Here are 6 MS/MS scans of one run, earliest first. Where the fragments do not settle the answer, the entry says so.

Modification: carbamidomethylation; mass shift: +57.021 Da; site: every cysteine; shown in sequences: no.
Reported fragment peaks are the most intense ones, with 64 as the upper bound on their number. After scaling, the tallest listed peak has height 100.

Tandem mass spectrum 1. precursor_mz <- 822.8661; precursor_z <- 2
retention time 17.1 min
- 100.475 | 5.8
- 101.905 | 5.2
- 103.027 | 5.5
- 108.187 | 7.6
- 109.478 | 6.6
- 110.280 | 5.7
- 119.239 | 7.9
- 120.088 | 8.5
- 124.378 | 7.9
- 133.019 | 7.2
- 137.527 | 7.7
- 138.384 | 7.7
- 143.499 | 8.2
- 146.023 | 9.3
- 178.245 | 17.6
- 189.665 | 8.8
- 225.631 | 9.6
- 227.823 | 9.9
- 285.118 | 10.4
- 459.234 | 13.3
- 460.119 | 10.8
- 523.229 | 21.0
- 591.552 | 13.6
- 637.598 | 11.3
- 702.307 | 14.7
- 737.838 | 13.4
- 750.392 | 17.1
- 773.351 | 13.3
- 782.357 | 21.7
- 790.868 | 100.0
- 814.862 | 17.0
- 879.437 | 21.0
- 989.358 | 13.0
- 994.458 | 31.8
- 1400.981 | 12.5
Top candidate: GNGTEKDEYKGSM[Oxidation]GR
Assignment confidence: 60%
Could also be: other - 40%
Observed mass: 1643.718 Da
Fragment matches: 790.868 = prec-CH4SO^2, 994.458 = y9-CH4SO, 879.437 = y8-CH4SO, 523.229 = y5, 750.392 = y7-CH4SO, 702.307 = b7, 459.234 = y5-CH4SO

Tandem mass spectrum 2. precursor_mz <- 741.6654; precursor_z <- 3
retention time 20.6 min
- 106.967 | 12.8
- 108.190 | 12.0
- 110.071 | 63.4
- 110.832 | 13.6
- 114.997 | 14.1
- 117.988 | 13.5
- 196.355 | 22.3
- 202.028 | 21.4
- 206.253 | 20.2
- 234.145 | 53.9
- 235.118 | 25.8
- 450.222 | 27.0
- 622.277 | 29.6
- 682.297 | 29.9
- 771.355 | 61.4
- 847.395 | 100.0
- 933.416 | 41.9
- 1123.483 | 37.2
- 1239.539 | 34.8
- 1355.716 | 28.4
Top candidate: WATHGEPSSTNAHPHYSESK
Assignment confidence: 90%
Could also be: -
Elemental formula: C96H135N29O33
Theoretical neutral mass: 2221.9777 Da
Protein match: Glutamine--fructose-6-phosphate aminotransferase [isomerizing] (glmS, A0A1P8JKJ2)
Residues: 76-95
Observed mass: 2221.974 Da
Stretches of unproven order: W1-T3, H4-E6, P7-A12, P14-Y16, S17-E18, S19-K20
Fragment matches: 847.395 = y7, 110.071 = immonium H, 771.355 = y14^2, 234.145 = y2, 1239.539 = b12, 682.297 = b6, 622.277 = y17^3, 450.222 = y4, 235.118 = internal HP

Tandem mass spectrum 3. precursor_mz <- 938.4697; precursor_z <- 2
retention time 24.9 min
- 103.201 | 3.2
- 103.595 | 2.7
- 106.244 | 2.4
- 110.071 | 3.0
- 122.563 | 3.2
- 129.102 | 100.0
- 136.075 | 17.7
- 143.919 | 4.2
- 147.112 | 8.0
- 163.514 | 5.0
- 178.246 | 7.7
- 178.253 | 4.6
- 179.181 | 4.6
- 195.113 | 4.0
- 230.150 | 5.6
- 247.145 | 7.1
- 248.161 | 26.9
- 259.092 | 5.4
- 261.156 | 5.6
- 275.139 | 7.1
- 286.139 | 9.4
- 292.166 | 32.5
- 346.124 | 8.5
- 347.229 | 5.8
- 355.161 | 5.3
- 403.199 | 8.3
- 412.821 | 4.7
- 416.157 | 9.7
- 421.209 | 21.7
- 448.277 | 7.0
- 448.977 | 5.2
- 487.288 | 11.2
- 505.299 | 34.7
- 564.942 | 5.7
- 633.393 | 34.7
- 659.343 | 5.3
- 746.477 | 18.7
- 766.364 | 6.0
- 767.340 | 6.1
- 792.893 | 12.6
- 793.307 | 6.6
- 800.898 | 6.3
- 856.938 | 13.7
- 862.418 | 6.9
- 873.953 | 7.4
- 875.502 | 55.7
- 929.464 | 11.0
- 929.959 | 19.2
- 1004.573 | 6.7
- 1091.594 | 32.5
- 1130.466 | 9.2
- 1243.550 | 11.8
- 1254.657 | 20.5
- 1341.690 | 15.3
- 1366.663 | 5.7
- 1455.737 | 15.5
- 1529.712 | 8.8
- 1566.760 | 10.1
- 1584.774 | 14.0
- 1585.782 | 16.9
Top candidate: YKENSYSEEIKGTVTK
Assignment confidence: 99%
Could also be: -
Elemental formula: C82H130N20O30
Theoretical neutral mass: 1874.9262 Da
Observed mass: 1874.925 Da
Stretches of unproven order: S7-E9
Fragment matches: 129.102 = y1-H2O, 505.299 = y5, 633.393 = y6, 1091.594 = y10, 292.166 = b2, 248.161 = y2, 421.209 = b3, 1254.657 = y11, 929.959 = prec-NH3^2, 746.477 = y7, 136.075 = immonium Y, 1585.782 = y14 iso1, 1455.737 = y13, 1341.690 = y12, 1584.774 = y14, 856.938 = y15^2, 792.893 = y14^2, 1243.550 = b10, 487.288 = y5-H2O, 929.464 = prec-H2O^2, 1566.760 = y14-H2O, 1130.466 = b9, 1529.712 = b13, 346.124 = internal SEE, 403.199 = b3-H2O, 147.112 = y1, 275.139 = b2-NH3, 448.277 = y4, 767.340 = b6-H2O, 347.229 = y3, 230.150 = y2-H2O, 259.092 = internal EE

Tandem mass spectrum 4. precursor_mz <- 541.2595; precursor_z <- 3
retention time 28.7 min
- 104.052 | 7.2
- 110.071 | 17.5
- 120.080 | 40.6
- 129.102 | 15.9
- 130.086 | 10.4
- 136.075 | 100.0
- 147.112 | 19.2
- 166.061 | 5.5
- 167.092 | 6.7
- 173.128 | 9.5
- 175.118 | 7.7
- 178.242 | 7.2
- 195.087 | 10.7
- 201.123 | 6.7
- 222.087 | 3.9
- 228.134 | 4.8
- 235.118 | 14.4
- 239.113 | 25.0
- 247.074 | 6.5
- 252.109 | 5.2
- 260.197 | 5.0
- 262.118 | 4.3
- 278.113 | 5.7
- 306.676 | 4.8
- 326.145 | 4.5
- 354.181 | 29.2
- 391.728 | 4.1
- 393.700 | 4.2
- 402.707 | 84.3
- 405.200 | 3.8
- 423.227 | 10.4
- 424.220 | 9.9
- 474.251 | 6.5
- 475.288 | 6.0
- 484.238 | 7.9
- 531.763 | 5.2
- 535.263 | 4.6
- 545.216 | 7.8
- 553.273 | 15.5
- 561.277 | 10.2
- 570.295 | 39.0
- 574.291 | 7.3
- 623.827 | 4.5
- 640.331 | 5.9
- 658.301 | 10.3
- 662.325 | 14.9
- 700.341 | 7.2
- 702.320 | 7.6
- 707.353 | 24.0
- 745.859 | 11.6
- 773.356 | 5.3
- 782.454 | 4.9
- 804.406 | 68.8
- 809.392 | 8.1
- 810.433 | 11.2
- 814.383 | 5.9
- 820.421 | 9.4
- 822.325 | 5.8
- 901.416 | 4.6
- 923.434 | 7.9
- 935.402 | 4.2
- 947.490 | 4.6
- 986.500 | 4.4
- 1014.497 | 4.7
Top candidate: MDEVAEHGLAAHWR
Assignment confidence: 90%
Could also be: -
Elemental formula: C70H104N22O21S
Theoretical neutral mass: 1620.7467 Da
Observed mass: 1620.757 Da
Stretches of unproven order: A5-E6, G8-L9, A10-W13
Fragment matches: 110.071 = immonium H, 745.859 = y13^2, 810.433 = y7, 175.118 = y1, 574.291 = y10^2, 104.052 = immonium M, 247.074 = b2, 474.251 = y8^2, 640.331 = y5, 947.490 = y8, 623.827 = y11^2
Probable second peptide in the scan: THSLNFNFTHNYK [z=3] - 147.112 = y1, 239.113 = b2, 326.145 = b3, 424.220 = y3, 553.273 = b5, 561.277 = y4, 662.325 = y5, 700.341 = b6, 809.392 = y6, 814.383 = b7, 923.434 = y7

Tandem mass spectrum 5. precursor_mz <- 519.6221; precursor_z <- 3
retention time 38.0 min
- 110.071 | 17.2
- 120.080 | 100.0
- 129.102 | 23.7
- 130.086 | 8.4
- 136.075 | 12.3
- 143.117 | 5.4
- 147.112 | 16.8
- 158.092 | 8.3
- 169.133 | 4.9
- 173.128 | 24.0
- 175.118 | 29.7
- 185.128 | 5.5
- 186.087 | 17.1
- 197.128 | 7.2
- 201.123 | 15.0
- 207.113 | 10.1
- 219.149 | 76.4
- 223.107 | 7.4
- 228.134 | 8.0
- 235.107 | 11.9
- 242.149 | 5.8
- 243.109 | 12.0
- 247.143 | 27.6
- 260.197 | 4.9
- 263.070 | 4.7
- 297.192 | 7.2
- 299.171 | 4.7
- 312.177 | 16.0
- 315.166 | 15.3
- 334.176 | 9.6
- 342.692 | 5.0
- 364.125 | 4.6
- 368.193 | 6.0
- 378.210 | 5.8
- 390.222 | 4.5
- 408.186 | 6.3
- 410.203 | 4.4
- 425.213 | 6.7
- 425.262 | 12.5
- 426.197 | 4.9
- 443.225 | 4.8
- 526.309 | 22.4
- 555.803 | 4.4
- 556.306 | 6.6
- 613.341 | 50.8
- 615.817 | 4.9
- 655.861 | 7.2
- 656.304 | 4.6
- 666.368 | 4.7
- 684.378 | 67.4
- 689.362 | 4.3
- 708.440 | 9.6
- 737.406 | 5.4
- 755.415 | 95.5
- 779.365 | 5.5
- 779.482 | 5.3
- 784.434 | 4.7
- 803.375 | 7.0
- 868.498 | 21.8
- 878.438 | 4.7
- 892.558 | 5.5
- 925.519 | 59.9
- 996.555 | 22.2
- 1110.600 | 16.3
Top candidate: VFSLNAGLAASTIHR
Assignment confidence: 99%
Could also be: -
Elemental formula: C69H113N21O20
Theoretical neutral mass: 1555.8471 Da
Observed mass: 1555.844 Da
Stretches of unproven order: V1-F2
Fragment matches: 120.080 = immonium F, 755.415 = y7, 219.149 = a2, 684.378 = y6, 925.519 = y9, 613.341 = y5, 175.118 = y1, 247.143 = b2, 173.128 = internal SL-CO, 526.309 = y4, 996.555 = y10, 868.498 = y8, 110.071 = immonium H, 186.087 = internal NA, 1110.600 = y11, 312.177 = y2, 315.166 = internal SLN, 201.123 = internal SL, 425.262 = y3, 243.109 = internal NAG, 235.107 = internal FS, 207.113 = internal FS-CO, 334.176 = b3, 158.092 = y1-NH3, 228.134 = internal LN, 655.861 = y13^2, 378.210 = y7^2, 242.149 = internal AGL, 185.128 = internal LA, 737.406 = y7-H2O, 342.692 = y6^2, 784.434 = b8-H2O, 666.368 = y6-H2O, 299.171 = internal LNA, 555.803 = y11^2, 689.362 = b7

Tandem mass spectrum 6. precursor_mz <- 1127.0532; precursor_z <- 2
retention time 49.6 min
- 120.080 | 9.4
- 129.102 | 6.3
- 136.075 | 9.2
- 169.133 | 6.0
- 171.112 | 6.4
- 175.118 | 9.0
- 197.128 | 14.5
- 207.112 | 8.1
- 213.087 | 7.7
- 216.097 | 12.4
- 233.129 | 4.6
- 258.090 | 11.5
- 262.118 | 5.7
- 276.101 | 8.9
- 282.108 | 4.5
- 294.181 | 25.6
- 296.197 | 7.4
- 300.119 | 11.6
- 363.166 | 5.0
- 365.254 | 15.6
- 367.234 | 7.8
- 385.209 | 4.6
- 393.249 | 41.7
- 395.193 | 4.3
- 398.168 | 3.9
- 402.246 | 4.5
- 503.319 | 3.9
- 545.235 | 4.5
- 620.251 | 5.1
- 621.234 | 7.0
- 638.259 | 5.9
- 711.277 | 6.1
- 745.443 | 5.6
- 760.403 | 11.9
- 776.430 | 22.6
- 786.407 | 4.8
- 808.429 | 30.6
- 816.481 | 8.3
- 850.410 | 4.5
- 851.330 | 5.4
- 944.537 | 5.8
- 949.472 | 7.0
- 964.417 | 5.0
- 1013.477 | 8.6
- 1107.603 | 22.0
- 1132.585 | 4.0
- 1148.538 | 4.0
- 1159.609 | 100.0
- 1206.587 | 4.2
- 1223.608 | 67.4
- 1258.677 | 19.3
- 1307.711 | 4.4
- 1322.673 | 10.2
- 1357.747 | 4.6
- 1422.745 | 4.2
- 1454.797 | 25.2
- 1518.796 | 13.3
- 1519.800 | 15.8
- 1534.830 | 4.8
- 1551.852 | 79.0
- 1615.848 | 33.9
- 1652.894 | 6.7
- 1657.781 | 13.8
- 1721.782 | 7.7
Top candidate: GSMFNTPPVVPIYTAM[Oxidation]ENLR
Assignment confidence: 90%
Could also be: -
Elemental formula: C100H157N25O30S2
Theoretical neutral mass: 2252.0970 Da
Protein match: Phosphoserine aminotransferase (serC, A0A2D3L5L3)
Residues: 227-246
Observed mass: 2252.092 Da
Stretches of unproven order: G1-M3, F4-T6, P8-V9, P11-I12, T14-E17, N18-L19
Fragment matches: 1159.609 = y10-CH4SO, 1551.852 = y14-CH4SO, 1223.608 = y10, 393.249 = internal PPVV, 1615.848 = y14, 808.429 = y14^2, 294.181 = internal PPV, 1454.797 = y13-CH4SO, 776.430 = y14-CH4SO^2, 1258.677 = y11-CH4SO, 1519.800 = y13 iso1, 1518.796 = y13, 258.090 = b3-H2O, 1322.673 = y11, 120.080 = immonium F, 136.075 = immonium Y, 175.118 = y1, 276.101 = b3, 1013.477 = y8, 296.197 = internal PVV, 949.472 = y8-CH4SO, 621.234 = b6-NH3, 1652.894 = y15-CH4SO, 638.259 = b6, 620.251 = b6-H2O, 363.166 = internal FNT, 786.407 = y7-CH4SO, 1357.747 = y12-CH4SO, 402.246 = y3, 850.410 = y7, 1206.587 = y10-NH3
Probable second peptide in the scan: AVLTFPVETM[Oxidation]ALLSENGECR [z=2] - 171.112 = b2, 851.330 = y7, 964.417 = y8, 1148.538 = y10, 1721.782 = y15

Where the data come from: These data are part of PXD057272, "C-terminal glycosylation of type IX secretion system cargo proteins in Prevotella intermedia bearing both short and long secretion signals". Biological source: Prevotella intermedia ATCC 25611 = DSM 20706. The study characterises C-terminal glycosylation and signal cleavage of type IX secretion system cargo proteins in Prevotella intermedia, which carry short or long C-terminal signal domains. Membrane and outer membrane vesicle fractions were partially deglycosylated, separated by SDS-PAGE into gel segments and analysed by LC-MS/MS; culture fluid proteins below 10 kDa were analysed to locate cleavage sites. Anaerobic culture 24 h; membrane, vesicle and culture fluid fractions; partial TFMS deglycosylation; SDS-PAGE into 12 gel segments, in-gel trypsin digestion; nanoLC-MS/MS on Orbitrap Fusion Lumos with FAIMS (-25/-45 V), HCD and targeted CID. Recorded for this sample: strain: ATCC 25611; medium: brain-heart infusion and tryptic soy broth with hemin, vitamin K and cysteine; time: 24 h growth. The digesting enzyme was trypsin. Instrument | Orbitrap Fusion Lumos.